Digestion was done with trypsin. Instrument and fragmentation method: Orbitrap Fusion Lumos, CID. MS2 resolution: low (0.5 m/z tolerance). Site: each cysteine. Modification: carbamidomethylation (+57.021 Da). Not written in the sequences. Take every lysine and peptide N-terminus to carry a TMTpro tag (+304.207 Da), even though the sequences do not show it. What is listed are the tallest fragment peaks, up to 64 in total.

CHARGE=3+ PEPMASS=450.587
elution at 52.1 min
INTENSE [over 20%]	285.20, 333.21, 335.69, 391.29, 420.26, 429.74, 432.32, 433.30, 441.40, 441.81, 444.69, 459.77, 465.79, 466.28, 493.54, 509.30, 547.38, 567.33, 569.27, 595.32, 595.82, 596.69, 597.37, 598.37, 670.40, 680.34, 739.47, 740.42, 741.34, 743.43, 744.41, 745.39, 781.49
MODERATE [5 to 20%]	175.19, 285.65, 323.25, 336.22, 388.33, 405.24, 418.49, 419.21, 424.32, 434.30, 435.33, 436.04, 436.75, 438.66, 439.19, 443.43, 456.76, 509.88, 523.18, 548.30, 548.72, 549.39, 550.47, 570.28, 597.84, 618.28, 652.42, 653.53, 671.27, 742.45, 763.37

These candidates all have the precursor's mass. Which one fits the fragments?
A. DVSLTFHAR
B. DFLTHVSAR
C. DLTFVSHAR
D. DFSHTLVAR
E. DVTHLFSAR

The answer is B. Matched ions (b and y): 4 for A, 14 for B, 6 for C, 4 for D and 6 for E.

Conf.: almost certain
Ion assignments: 444.69 = precursor-H2O³⁺, 432.32 = y4, 420.26 = b1, 465.79 = y8²⁺, 333.21 = y3, 459.77 = b5²⁺, 569.27 = y5, 285.20 = y5²⁺, 781.49 = b4, 567.33 = b2, 670.40 = y6, 680.34 = b3, 433.30 = y4+i, 335.69 = y6²⁺, 509.30 = b6²⁺, 391.29 = b4²⁺, 652.42 = a3 or y6-H2O, 175.19 = y1, 570.28 = y5+i, 671.27 = y6+i